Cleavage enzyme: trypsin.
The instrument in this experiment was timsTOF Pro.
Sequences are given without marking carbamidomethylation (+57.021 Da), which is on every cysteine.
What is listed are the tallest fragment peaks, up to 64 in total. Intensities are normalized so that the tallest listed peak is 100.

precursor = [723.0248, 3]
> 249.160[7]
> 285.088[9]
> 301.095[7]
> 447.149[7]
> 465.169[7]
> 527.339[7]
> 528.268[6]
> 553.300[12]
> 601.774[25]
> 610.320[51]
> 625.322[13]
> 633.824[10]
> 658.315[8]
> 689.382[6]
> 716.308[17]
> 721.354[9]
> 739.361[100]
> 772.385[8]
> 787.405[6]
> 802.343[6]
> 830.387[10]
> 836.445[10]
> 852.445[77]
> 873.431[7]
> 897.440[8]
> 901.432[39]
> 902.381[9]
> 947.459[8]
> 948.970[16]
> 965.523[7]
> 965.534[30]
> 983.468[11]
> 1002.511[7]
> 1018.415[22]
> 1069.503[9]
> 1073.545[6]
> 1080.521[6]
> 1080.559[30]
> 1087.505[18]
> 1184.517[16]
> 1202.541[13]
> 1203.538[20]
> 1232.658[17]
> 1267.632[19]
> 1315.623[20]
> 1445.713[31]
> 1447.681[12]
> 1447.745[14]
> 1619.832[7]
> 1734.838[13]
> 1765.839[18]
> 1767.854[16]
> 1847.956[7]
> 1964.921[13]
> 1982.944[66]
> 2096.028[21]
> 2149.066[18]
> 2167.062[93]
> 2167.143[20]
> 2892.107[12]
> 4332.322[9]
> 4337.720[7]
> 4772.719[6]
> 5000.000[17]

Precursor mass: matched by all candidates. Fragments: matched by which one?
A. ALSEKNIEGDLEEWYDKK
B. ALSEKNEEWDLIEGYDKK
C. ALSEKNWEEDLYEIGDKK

ALSEKNEEWDLIEGYDKK (B). Counting the matched b and y ions gives 3 for A, 16 for B and 11 for C.

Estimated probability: 99%
Assigned peaks:
553.300 y4
601.774 b10²⁺
610.320 y5
633.824 y10²⁺
658.315 b11²⁺
721.354 y6-H2O
739.361 y6
772.385 b7
852.445 y7
873.431 a8
901.432 b8
965.534 y8
983.468 y16-NH3²⁺
1069.503 b9-H2O
1080.559 y9
1087.505 b9
1184.517 b10-H2O
1202.541 b10
1315.623 b11
1964.921 y16-H2O
1982.944 y16
2096.028 y17
2167.062 prec
Probably co-isolated: ASCIDSTAQPEAVFADEVKK [z=3] - y6 689.382, y11 1232.658, y15 1619.832, y17 1847.956